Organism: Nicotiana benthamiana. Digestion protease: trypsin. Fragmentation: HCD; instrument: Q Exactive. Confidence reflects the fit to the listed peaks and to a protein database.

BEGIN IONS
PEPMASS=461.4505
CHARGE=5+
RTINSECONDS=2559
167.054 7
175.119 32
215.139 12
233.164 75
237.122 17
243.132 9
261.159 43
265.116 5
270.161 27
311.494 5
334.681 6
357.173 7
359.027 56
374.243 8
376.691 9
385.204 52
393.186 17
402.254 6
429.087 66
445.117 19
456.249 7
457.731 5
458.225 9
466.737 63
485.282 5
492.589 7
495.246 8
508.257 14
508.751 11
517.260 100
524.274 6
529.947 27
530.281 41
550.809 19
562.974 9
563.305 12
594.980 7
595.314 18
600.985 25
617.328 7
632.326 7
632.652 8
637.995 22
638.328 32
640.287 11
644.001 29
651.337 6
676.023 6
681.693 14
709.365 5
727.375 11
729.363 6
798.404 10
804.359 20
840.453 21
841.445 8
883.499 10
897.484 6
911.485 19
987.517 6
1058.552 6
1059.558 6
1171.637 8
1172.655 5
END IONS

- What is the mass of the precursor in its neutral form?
  The expression (m/z − 1.00728) × 5 evaluates to 2302.216 Da.

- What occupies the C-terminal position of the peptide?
  R = arginine.

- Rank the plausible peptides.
  1. IFLENVIRDAVTYTEHARR 99%

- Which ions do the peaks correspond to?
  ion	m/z
y1	175.12
int LE-28	215.14
a2	233.16
int TY-28	237.12
int LE	243.13
b2	261.16
int TY	265.12
y4^2	270.16
y7^3	311.49
y5^2	334.68
b3	374.24
y6-17^2	376.69
y6^2	385.20
y3	402.25
y7-18^2	457.73
y7-17^2	458.23
y7^2	466.74
b4-18	485.28
y8-18^2	508.26
y8-17^2	508.75
y8^2	517.26
y13^3	529.95
y13^3 isotope	530.28
b9^2	550.81
y14^3	562.97
y14^3 isotope	563.31
y15^3	600.99
b5	617.33
y16^3	644.00
y5-17	651.34
y17^3	681.69
y12-17^2	729.36
b10	1171.64

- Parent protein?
  Histone H4 (LOC104249611, A0A1U7Z0C3, Nicotiana sylvestris), residues 61 to 79; it is shared, with other genes numbering 7.